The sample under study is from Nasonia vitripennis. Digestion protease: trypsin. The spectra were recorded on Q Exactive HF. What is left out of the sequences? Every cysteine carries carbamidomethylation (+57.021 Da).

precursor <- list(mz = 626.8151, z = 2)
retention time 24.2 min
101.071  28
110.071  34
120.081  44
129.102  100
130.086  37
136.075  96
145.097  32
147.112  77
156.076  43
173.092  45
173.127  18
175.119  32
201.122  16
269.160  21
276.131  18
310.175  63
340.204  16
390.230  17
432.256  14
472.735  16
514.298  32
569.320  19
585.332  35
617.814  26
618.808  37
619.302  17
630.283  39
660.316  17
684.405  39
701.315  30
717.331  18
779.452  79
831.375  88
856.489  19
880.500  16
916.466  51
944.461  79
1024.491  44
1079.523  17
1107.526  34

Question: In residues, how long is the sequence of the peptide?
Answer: 11 amino acid residues.

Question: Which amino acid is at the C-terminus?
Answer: It is arginine (R).

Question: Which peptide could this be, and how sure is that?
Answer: {"EDQTPLHVASR": 0.99}

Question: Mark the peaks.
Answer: 779.45 y7 | 110.07 imm. H | 175.12 y1 | 101.07 imm. Q | 617.81 p-H2O++ | 569.32 y5 | 390.23 y7++ | 880.50 y8 | 432.26 y4
Likely co-fragmented peptide: RMETAAGNLYK/2 at m/z 627.32, with 147.11 y1 | 310.18 y2 | 660.32 b6 | 717.33 b7 | 831.38 b8 | 944.46 b9 | 1107.53 b10